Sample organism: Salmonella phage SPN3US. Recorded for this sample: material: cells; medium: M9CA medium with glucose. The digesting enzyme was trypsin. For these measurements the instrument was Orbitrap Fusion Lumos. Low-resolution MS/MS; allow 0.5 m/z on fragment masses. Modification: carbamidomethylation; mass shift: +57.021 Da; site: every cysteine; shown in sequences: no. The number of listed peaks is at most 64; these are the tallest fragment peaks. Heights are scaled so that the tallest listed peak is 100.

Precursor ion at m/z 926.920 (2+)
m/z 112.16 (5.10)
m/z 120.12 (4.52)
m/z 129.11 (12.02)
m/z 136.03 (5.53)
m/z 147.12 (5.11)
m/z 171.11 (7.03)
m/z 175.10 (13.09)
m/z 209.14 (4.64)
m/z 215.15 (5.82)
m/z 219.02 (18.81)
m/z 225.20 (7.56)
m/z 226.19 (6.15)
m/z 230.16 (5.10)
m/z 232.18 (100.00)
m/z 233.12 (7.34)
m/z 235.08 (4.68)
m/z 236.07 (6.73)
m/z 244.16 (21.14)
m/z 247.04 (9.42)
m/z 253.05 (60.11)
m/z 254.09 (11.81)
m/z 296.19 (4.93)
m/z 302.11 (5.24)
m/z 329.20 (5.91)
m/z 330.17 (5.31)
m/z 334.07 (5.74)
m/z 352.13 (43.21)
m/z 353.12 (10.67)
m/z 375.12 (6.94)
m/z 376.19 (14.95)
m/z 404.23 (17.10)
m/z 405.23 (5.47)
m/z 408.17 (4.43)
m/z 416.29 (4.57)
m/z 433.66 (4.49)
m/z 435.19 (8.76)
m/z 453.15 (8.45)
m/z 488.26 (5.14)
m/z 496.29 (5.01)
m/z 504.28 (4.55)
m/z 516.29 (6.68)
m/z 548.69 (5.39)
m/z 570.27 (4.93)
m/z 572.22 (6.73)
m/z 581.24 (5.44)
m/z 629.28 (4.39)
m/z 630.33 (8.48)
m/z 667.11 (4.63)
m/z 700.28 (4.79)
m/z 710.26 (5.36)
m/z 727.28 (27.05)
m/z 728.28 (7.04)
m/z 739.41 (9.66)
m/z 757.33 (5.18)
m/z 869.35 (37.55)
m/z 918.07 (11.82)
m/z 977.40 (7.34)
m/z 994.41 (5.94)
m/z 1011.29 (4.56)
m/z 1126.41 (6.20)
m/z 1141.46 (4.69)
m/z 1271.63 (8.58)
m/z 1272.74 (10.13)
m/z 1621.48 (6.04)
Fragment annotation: y1 +R = 175.10; y2 +G = 232.18; y4 +GD = 404.23; y6 +PE = 630.33; y7 +P = 727.28; y13++ = 739.41; y15++ +MQ[Deamidated] = 869.35; b2 +DM = 247.04; b3 +Q[Deamidated] = 376.19; b9 = 1126.41; y2-NH3 = 215.15; y3-H2O = 329.20; y5-NH3 = 516.29; y7-NH3 = 710.26; y9-NH3 = 994.41; a2 = 219.02; prec-H2O++ = 918.07; immonium F = 120.12; y4 isotope = 405.23; y7 isotope = 728.28
Sequence: DMQ[Deamidated]FATFQRPPEGDGR
Estimated confidence: probable
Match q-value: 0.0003; Organism: Salmonella phage; Observed mass: 1851.825 Da; Residues whose order the peaks leave open: F4-R9, P11-E12, G13-D14